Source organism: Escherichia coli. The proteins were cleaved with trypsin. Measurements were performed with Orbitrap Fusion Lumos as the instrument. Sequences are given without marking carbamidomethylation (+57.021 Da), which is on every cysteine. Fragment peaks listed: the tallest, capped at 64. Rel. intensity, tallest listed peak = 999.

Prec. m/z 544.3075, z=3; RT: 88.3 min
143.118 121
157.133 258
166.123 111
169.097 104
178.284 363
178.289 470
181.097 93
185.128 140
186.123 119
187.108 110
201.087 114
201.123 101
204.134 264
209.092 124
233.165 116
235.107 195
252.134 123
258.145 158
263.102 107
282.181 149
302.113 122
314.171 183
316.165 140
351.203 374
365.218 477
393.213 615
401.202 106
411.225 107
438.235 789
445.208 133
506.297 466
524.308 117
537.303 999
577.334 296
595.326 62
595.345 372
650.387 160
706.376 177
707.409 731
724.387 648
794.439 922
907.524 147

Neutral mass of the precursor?
Subtract 1.00728 from the m/z and multiply the result by 3: 1629.901 Da.

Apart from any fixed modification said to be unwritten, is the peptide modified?
None.

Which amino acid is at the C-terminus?
K, lysine.

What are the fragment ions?
204.134 y2+ +GK; 351.203 y3+ +F; 438.235 y4+ +S; 537.303 y5+ +V; 650.387 y6+ +I; 707.409 y7+ +G; 794.439 y8+ +S; 907.524 y9+ +I; 411.225 b4+; 524.308 b5+ +L; 595.345 b6+ +A; 724.387 b7+ +E; 186.123 y2-H2O+; 187.108 y2-NH3+; 209.092 b2-H2O+; 393.213 b4-H2O+; 506.297 b5-H2O+; 577.334 b6-H2O+; 706.376 b7-H2O+; 157.133 int. AI-CO; 169.097 int. PA; 185.128 int. AI; 201.087 int. AE; 201.123 int. IS; 235.107 int. SF; 258.145 int. ISG; 282.181 int. PAI; 314.171 int. LAE; 401.202 int. AEIS

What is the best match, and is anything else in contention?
{"EPAILAEISGIVSFGK": 0.99}

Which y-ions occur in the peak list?
y2, y3, y4, y5, y6, y7, y8 and y9.

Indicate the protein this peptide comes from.
DNA-directed RNA polymerase subunit beta' (rpoC, P0A8T8), residues 1152 to 1167.

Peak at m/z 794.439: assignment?
m/z 794.439 is assigned as y8+, that is, the last 8 residues (SGIVSFGK), charge 1+.